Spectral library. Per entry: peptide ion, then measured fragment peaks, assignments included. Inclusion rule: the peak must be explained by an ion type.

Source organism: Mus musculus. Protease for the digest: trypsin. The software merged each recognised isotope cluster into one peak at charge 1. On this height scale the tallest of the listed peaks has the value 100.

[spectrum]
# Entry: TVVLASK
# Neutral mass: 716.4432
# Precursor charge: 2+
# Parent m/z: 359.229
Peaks
129.102:36 = y1-H2O
130.086:16 = y1-NH3
147.113:26 = y1
173.128:100 = a2
185.165:8 = VL-CO internal
201.123:21 = b2
213.160:8 = VL internal
234.145:18 = y2
305.182:21 = y3
418.265:14 = y4
517.335:46 = y5
Confidence in the match: 99%

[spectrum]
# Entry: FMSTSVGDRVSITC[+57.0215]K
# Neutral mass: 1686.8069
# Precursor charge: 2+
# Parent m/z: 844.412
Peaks
120.081:7 = Imm-F
129.102:6 = y1-H2O
130.085:3 = y1-NH3
147.112:6 = y1
251.121:17 = a2
279.115:5 = b2
307.143:11 = y2
408.190:9 = y3
608.298:2 = y5
770.874:4 = y14^2
771.365:3 = b14^2
863.472:5 = y7
1035.519:12 = y9
1134.573:5 = y10
1221.619:6 = y11
1252.623:5 = a12
1280.617:4 = b12
1322.658:5 = y12
1381.651:7 = b13
1409.705:11 = y13
1687.809:100 = prec
Confidence in the match: 99%

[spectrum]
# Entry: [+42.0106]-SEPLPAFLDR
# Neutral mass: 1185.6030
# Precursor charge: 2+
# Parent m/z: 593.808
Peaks
102.055:11 = a1
120.081:11 = Imm-F
130.050:7 = b1
175.120:13 = y1
241.082:6 = b2-H2O
356.147:8 = b3
550.299:6 = y4
718.390:100 = y6
831.470:7 = y7
928.530:18 = y8
Confidence in the match: 99%